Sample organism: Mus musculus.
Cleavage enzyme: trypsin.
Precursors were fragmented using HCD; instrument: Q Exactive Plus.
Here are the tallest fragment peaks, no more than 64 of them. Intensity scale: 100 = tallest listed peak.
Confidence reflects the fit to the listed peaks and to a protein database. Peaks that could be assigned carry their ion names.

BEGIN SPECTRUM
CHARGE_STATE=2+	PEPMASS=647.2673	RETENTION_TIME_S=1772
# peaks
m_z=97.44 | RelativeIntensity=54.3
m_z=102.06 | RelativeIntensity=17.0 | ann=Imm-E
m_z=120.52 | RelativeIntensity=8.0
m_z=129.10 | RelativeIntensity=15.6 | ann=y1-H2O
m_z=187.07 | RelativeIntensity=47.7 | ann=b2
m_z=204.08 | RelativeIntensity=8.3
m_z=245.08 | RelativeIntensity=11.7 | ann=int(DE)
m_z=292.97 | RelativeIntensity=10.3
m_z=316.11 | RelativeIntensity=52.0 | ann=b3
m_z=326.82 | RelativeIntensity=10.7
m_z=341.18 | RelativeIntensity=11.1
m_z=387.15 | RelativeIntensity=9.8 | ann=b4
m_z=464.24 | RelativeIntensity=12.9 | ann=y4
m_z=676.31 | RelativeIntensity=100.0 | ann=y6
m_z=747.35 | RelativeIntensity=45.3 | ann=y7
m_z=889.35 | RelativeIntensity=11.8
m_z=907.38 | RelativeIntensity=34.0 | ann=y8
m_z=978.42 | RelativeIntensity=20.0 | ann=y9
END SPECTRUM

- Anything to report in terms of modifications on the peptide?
  Yes. What should be reported: carbamidomethylation on C5.

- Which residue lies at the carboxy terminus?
  K = lysine.

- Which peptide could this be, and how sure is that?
  1. ADEAC[+57.0215]APDTESK (99%)

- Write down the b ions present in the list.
  b2, b3 and b4.

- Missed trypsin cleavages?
  None were missed.

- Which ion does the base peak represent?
  The peak at m/z 676.31 belongs to y6, i.e. the last 6 residues (PDTESK), charge 1+.